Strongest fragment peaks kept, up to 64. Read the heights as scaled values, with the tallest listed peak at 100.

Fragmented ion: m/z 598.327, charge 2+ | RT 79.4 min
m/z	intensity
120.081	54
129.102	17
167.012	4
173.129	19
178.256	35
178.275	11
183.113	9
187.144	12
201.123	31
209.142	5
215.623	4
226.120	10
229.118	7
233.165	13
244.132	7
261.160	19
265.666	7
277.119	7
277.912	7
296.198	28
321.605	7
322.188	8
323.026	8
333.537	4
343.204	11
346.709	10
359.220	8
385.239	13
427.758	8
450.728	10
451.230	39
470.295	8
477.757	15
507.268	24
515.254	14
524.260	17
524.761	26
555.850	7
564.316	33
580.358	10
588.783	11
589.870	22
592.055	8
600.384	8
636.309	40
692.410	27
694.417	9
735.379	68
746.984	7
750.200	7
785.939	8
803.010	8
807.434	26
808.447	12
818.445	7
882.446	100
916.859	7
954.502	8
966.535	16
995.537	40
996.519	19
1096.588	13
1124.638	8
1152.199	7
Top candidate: VTIFVEGQRF (99%)
Modified residues: none
Chemical formula: C56H86N14O15
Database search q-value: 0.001
Neutral mass: 1194.639 Da
Order not fixed by the main ion series: G7-Q8, R9-F10
Identified fragments:
| m/z | ion |
|---|---|
| 322.188 | y2 |
| 507.268 | y4 |
| 636.309 | y5 |
| 735.379 | y6 |
| 882.446 | y7 |
| 995.537 | y8 |
| 1096.588 | y9 |
| 201.123 | b2 |
| 183.113 | b2-18 |
| 296.198 | b3-18 |
| 173.129 | a2 |
| 229.118 | int VE |
| 233.165 | int IF-28 |
| 261.160 | int IF |
| 120.081 | imm. F |

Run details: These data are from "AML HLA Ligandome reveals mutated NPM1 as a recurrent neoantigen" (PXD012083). The sample derives from Homo sapiens. The study profiles HLA class I and class II (HLA-DR) ligandomes of primary acute myeloid leukemia tumor samples and two AML cell lines to look for endogenous neoantigens from recurrent shared mutations such as NPM1. Thirteen patient PBMC samples were each measured three times with complementary acquisition methods on an Orbitrap Elite, and the cell lines were measured on a Fusion Lumos. Sample conditions: clinical group: acute myeloid leukemia; extract: HLA-bound peptides (immunoprecipitation). No protease was added before measurement. Which fragmentation method? HCD.